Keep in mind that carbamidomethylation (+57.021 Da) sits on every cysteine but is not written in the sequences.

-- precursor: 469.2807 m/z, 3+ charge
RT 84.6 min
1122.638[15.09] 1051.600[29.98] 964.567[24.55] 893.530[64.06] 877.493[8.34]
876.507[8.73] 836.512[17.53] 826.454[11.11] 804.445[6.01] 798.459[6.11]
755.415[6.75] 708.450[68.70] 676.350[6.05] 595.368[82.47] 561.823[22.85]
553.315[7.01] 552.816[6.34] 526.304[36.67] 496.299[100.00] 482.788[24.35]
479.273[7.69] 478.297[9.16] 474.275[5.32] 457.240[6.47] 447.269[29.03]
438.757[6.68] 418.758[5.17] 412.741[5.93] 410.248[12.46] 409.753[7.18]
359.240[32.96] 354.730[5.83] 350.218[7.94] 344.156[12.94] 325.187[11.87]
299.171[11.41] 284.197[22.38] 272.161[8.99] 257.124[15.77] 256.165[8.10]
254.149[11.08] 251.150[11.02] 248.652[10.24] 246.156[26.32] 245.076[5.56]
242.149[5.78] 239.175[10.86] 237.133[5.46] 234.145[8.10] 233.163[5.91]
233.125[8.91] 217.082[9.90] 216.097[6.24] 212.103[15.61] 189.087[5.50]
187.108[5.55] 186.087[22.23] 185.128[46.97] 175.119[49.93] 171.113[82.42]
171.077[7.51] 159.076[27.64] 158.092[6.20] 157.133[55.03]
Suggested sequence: VALASAGQLVHLAR
Confidence: secure
Modifications: none | Theoretical neutral mass: 1404.8201 Da | Matched intensity: 86% | Bond coverage: 12 of 13 | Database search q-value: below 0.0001 | Protein: Glucokinase, putative (SPO0864, Q5LV38) | Protein positions: 15-28 | Taxon: Ruegeria pomeroyi | Measured neutral mass: 1404.820 Da | Residues the ladder does not order: V1-A2
Assigned peaks: internal AL-CO (157.133) | y(1)-NH3 (158.092) | internal AS (159.076) | b(2) (171.113) | y(1) (175.119) | internal AL (185.128) | internal GQ (186.087) | internal SAG (216.097) | internal VH (237.133) | internal QL (242.149) | y(2) (246.156) | y(4)++ (248.652) | internal HL (251.150) | internal LAS-H2O (254.149) | internal ALA (256.165) | internal AGQ (257.124) | internal LAS (272.161) | b(3) (284.197) | internal GQL (299.171) | internal SAGQ (344.156) | internal LVH (350.218) | y(6)++ (354.730) | y(3) (359.240) | y(7)-NH3++ (410.248) | y(7)++ (418.758) | y(8)-NH3++ (438.757) | y(8)++ (447.269) | y(9)-NH3++ (474.275) | y(4)-NH3 (479.273) | y(9)++ (482.788) | y(4) (496.299) | y(10)++ (526.304) | y(11)-H2O++ (552.816) | y(11)-H2O++ isotope (553.315) | y(11)++ (561.823) | y(5) (595.368) | y(6) (708.450) | y(7) (836.512) | y(8)-NH3 (876.507) | y(8) (893.530) | y(9) (964.567) | y(10) (1051.600) | y(11) (1122.638)

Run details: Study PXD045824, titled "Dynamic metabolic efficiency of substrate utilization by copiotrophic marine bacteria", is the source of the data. The study covers Alteromonas macleodii and Ruegeria pomeroyi DSS-3. Experimental condition: strain: DSS-3; material: cells; medium: glucose + acetate. Digestion protease: trypsin. Acquisition was done on Orbitrap Fusion.